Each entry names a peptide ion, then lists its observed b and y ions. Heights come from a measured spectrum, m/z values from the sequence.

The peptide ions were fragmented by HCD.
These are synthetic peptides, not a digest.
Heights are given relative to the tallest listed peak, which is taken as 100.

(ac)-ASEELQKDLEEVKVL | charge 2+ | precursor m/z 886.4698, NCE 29
201.087 : 2 (b2)
231.170 : 5 (y2)
330.130 : 6 (b3)
359.265 : 26 (y3)
458.334 : 9 (y4)
459.172 : 25 (b4)
472.222 : 2 (b8^2)
528.764 : 5 (b9^2)
572.256 : 16 (b5)
587.376 : 4 (y5)
593.285 : 10 (b10^2)
657.387 : 2 (y11^2)
657.807 : 8 (b11^2)
700.315 : 3 (b6)
707.341 : 5 (b12^2)
716.419 : 3 (y6)
721.909 : 3 (y12^2)
771.388 : 4 (b13^2)
820.923 : 100 (b14^2)
829.503 : 3 (y7)
829.946 : 6 (y14^2)
943.437 : 11 (b8)
944.530 : 4 (y8)
1056.521 : 10 (b9)
1072.625 : 5 (y9)
1185.563 : 10 (b10)
1200.683 : 4 (y10)
1314.606 : 17 (b11)
1413.674 : 22 (b12)
1541.769 : 3 (b13)

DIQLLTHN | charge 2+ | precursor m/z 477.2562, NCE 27
133.061 : 12 (y1)
229.118 : 68 (b2)
242.629 : 14 (y4^2)
270.120 : 57 (y2)
357.177 : 79 (b3)
363.201 : 25 (y6^2)
371.167 : 83 (y3)
411.229 : 1 (b7^2)
419.743 : 4 (y7^2)
470.261 : 19 (b4)
484.251 : 80 (y4)
583.345 : 2 (b5)
597.336 : 100 (y5)
725.394 : 71 (y6)

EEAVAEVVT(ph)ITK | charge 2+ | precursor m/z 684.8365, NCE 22
147.113 : 5 (y1)
259.092 : 17 (b2)
330.130 : 20 (b3)
429.198 : 22 (b4)
500.235 : 9 (b5)
542.259 : 23 (y4)
555.794 : 6 (y10^2)
641.327 : 29 (y5)
728.346 : 5 (b7)
740.395 : 25 (y6)
827.415 : 6 (b8)
869.438 : 36 (y7)
940.475 : 100 (y8)
1039.543 : 18 (y9)
1110.581 : 25 (y10)

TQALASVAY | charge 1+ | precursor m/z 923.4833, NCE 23
230.114 : 11 (b2)
253.118 : 2 (y2)
301.151 : 31 (b3)
414.235 : 33 (b4)
439.219 : 4 (y4)
485.272 : 78 (b5)
510.256 : 11 (y5)
572.304 : 47 (b6)
623.340 : 16 (y6)
671.372 : 100 (b7)
694.377 : 11 (y7)
742.409 : 78 (b8)

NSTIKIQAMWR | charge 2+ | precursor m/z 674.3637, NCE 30
175.119 : 16 (y1)
202.082 : 27 (b2)
303.130 : 18 (b3)
361.198 : 7 (y2)
416.214 : 7 (b4)
466.760 : 27 (y7^2)
492.239 : 9 (y3)
523.302 : 11 (y8^2)
544.309 : 2 (b5)
563.276 : 20 (y4)
573.826 : 28 (y9^2)
617.342 : 21 (y10^2)
657.393 : 12 (b6)
691.334 : 67 (y5)
804.419 : 100 (y6)
932.513 : 99 (y7)
987.529 : 2 (b9)
1045.598 : 36 (y8)
1146.645 : 11 (y9)
1173.609 : 2 (b10)

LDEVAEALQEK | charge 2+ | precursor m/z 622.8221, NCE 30
147.113 : 13 (y1)
229.118 : 76 (b2)
276.155 : 8 (y2)
358.161 : 65 (b3)
394.711 : 2 (y7^2)
404.214 : 13 (y3)
457.229 : 9 (b4)
517.298 : 15 (y4)
528.266 : 3 (b5)
588.335 : 29 (y5)
657.309 : 1 (b6)
717.378 : 36 (y6)
728.346 : 2 (b7)
788.415 : 100 (y7)
887.483 : 29 (y8)
1016.526 : 20 (y9)
1131.553 : 17 (y10)